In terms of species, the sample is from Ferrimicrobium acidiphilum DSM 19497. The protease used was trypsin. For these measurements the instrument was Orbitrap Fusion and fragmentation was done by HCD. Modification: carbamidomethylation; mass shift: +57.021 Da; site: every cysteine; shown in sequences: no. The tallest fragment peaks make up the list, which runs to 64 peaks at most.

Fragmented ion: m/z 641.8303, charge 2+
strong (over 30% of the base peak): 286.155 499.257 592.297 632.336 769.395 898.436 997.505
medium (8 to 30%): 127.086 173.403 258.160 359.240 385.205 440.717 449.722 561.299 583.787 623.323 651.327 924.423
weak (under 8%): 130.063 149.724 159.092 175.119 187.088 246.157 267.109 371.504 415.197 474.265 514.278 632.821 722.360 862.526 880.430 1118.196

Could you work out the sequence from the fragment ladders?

The neutral mass is 1281.646 Da for the 2+ precursor at m/z 641.8303.

y series, C-terminal end first, starting from the mass of water plus a proton (19.018):
y1 175.119: +156.101 = R
y2 246.157: +71.038 = A
y3 359.240: +113.083 = L/I
y4 474.265: +115.025 = D
y5 561.299: +87.034 = S
y6 632.336: +71.037 = A
y7 769.395: +137.059 = H
y8 898.436: +129.041 = E
y9 997.505: +99.069 = V
What remains between the final y ion and the whole peptide (MH+)? 285.15 = tentatively E + R, or V + W, order unknown

The b ladder begins at 1.007 (a proton) and is read from the N-terminus:
b2 286.155: +285.148 = tentatively E + R, or V + W, order unknown
b(n) 651.327: +365.172 = unidentified residues
b(n) 722.360: +71.033 = A
b(n) 924.423: +202.063 = tentatively A + M, or D + S, order unknown
Step from the last b ion to MH+ less water: 340.22 = unidentified residues

Together the steps give [gap 285.148]VEHASDLAR, with each open stretch written as its mass. Read L as L or I.

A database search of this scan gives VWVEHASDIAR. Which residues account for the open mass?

285.148 Da is VW, whose residues add up to 285.148.
Whole peptide: calculated 1281.647 Da, measured 1281.646.

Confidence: 99%
Ion assignments:
| m/z | ion |
|---|---|
| 997.505 | y9 |
| 898.436 | y8 |
| 769.395 | y7 |
| 286.155 | b2 |
| 499.257 | y9++ |
| 592.297 | y10++ |
| 632.336 | y6 |
| 258.160 | a2 |
| 385.205 | y7++ |
| 561.299 | y5 |
| 359.240 | y3 |
| 449.722 | y8++ |
| 440.717 | y8-H2O++ |
| 651.327 | b5 |
| 583.787 | y10-NH3++ |
| 924.423 | b8 |
| 175.119 | y1 |
| 632.821 | p-H2O++ |
| 880.430 | y8-H2O |
| 415.197 | WVE internal |
| 722.360 | b6 |
| 246.157 | y2 |
| 474.265 | y4 |
| 159.092 | immonium W |
| 267.109 | EH internal |